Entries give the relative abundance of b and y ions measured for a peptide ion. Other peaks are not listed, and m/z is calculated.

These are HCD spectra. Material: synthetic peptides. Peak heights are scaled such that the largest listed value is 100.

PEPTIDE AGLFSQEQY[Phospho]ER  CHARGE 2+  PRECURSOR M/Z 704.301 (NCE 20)
mz 175.119 abund 12 [y1]
mz 242.150 abund 33 [b3]
mz 304.162 abund 6 [y2]
mz 389.218 abund 25 [b4]
mz 476.250 abund 13 [b5]
mz 510.195 abund 4 [y7²⁺]
mz 547.191 abund 19 [y3]
mz 583.729 abund 74 [y8²⁺]
mz 640.271 abund 29 [y9²⁺]
mz 668.782 abund 6 [y10²⁺]
mz 675.250 abund 20 [y4]
mz 733.352 abund 10 [b7]
mz 804.292 abund 16 [y5]
mz 861.410 abund 11 [b8]
mz 932.351 abund 13 [y6]
mz 1019.383 abund 100 [y7]
mz 1104.440 abund 4 [b9]
mz 1166.451 abund 20 [y8]

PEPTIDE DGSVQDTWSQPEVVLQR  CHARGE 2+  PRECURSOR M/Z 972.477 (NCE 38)
mz 173.056 abund 6 [b2]
mz 175.119 abund 24 [y1]
mz 260.088 abund 30 [b3]
mz 303.178 abund 11 [y2]
mz 359.156 abund 6 [b4]
mz 416.262 abund 23 [y3]
mz 487.215 abund 4 [b5]
mz 515.330 abund 20 [y4]
mz 602.242 abund 1 [b6]
mz 614.398 abund 21 [y5]
mz 703.289 abund 4 [b7]
mz 743.441 abund 3 [y6]
mz 840.494 abund 100 [y7]
mz 968.552 abund 18 [y8]
mz 1055.584 abund 58 [y9]
mz 1241.664 abund 30 [y10]
mz 1342.711 abund 17 [y11]
mz 1457.738 abund 13 [y12]
mz 1585.797 abund 4 [y13]

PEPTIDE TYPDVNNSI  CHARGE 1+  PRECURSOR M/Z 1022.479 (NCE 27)
mz 265.118 abund 4 [b2]
mz 447.220 abund 6 [y4]
mz 477.198 abund 2 [b4]
mz 546.288 abund 2 [y5]
mz 576.266 abund 8 [b5]
mz 690.309 abund 4 [b6]
mz 758.368 abund 100 [y7]
mz 804.352 abund 5 [b7]
mz 891.384 abund 4 [b8]
mz 921.431 abund 4 [y8]

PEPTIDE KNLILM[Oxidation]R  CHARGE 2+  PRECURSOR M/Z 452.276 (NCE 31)
mz 175.119 abund 24 [y1]
mz 243.145 abund 18 [b2]
mz 322.154 abund 7 [y2]
mz 356.229 abund 18 [b3]
mz 435.238 abund 56 [y3]
mz 469.313 abund 9 [b4]
mz 548.323 abund 58 [y4]
mz 582.397 abund 2 [b5]
mz 661.407 abund 71 [y5]
mz 775.449 abund 100 [y6]

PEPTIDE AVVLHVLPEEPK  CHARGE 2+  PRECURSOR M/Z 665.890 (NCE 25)
mz 147.113 abund 4 [y1]
mz 171.113 abund 25 [b2]
mz 244.166 abund 100 [y2]
mz 270.181 abund 71 [b3]
mz 373.208 abund 9 [y3]
mz 383.265 abund 16 [b4]
mz 474.761 abund 67 [y8²⁺]
mz 502.251 abund 2 [y4]
mz 520.324 abund 48 [b5]
mz 531.303 abund 59 [y9²⁺]
mz 544.311 abund 2 [b10²⁺]
mz 580.837 abund 63 [y10²⁺]
mz 599.304 abund 80 [y5]
mz 619.393 abund 64 [b6]
mz 630.372 abund 5 [y11²⁺]
mz 712.388 abund 64 [y6]
mz 732.477 abund 65 [b7]
mz 811.456 abund 66 [y7]
mz 829.529 abund 1 [b8]
mz 948.515 abund 78 [y8]
mz 958.572 abund 10 [b9]
mz 1061.599 abund 23 [y9]
mz 1087.615 abund 51 [b10]
mz 1160.667 abund 9 [y10]

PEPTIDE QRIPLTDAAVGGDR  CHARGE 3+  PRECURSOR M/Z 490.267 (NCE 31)
mz 175.119 abund 19 [y1]
mz 248.156 abund 9 [b4²⁺]
mz 252.132 abund 6 [y5²⁺]
mz 285.167 abund 5 [b2]
mz 287.651 abund 1 [y6²⁺]
mz 290.146 abund 1 [y2]
mz 304.698 abund 4 [b5²⁺]
mz 347.167 abund 10 [y3]
mz 355.221 abund 3 [b6²⁺]
mz 398.251 abund 23 [b3]
mz 404.189 abund 100 [y4]
mz 412.735 abund 25 [b7²⁺]
mz 448.253 abund 21 [b8²⁺]
mz 483.772 abund 5 [b9²⁺]
mz 503.257 abund 64 [y5]
mz 536.275 abund 2 [y11²⁺]
mz 574.294 abund 37 [y6]
mz 608.388 abund 22 [b5]
mz 645.331 abund 15 [y7]
mz 709.436 abund 5 [b6]
mz 760.358 abund 14 [y8]
mz 824.462 abund 28 [b7]
mz 861.406 abund 6 [y9]
mz 895.500 abund 10 [b8]
mz 966.537 abund 18 [b9]

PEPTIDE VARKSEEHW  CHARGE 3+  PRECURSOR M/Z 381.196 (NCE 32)
mz 171.113 abund 6 [b2]
mz 205.097 abund 30 [y1]
mz 271.674 abund 4 [b5²⁺]
mz 327.214 abund 6 [b3]
mz 342.156 abund 31 [y2]
mz 400.717 abund 2 [b7²⁺]
mz 455.309 abund 9 [b4]
mz 469.246 abund 49 [b8²⁺]
mz 471.199 abund 9 [y3]
mz 486.238 abund 6 [y7²⁺]
mz 521.757 abund 100 [y8²⁺]
mz 542.341 abund 3 [b5]
mz 600.241 abund 3 [y4]
mz 671.383 abund 12 [b6]
mz 687.273 abund 6 [y5]
mz 800.426 abund 22 [b7]
mz 815.368 abund 5 [y6]

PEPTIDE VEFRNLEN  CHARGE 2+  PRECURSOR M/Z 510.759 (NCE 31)
mz 133.061 abund 83 [y1]
mz 229.118 abund 48 [b2]
mz 532.288 abund 16 [b4]
mz 645.331 abund 17 [y5]
mz 646.331 abund 50 [b5]
mz 759.415 abund 38 [b6]
mz 792.400 abund 100 [y6]
mz 888.457 abund 88 [b7]
mz 921.442 abund 55 [y7]

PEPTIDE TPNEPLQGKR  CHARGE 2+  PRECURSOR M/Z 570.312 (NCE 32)
mz 175.119 abund 11 [y1]
mz 199.108 abund 18 [b2]
mz 303.214 abund 1 [y2]
mz 313.151 abund 8 [b3]
mz 349.719 abund 11 [y6²⁺]
mz 360.235 abund 8 [y3]
mz 442.193 abund 22 [b4]
mz 471.262 abund 14 [y8²⁺]
mz 488.294 abund 6 [y4]
mz 519.788 abund 73 [y9²⁺]
mz 601.378 abund 5 [y5]
mz 652.330 abund 1 [b6]
mz 698.431 abund 100 [y6]
mz 780.389 abund 1 [b7]
mz 827.473 abund 20 [y7]
mz 941.516 abund 34 [y8]
mz 1038.569 abund 3 [y9]